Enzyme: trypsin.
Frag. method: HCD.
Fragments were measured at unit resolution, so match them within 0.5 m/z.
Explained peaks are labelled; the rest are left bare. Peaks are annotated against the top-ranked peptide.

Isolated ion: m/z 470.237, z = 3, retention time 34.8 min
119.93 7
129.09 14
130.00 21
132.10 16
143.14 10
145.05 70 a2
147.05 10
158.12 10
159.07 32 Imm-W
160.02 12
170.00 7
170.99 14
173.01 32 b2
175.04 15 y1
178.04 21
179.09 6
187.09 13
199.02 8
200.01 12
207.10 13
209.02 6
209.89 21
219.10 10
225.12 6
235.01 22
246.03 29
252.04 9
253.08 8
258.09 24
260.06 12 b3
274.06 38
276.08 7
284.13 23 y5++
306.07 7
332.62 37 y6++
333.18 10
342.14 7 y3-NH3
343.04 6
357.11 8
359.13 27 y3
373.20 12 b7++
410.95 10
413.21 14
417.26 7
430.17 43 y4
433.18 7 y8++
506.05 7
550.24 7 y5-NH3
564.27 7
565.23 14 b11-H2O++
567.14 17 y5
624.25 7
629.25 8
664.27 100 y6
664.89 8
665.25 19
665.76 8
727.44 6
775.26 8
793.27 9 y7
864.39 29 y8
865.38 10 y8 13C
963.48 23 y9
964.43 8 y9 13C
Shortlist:
1. TASWVAEPHAPSR - firm
Calculated monoisotopic mass: 1407.6895 Da | Matched intensity: 51% | Bond coverage: 10 of 12 | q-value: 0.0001 | Neutral mass: 1407.689 Da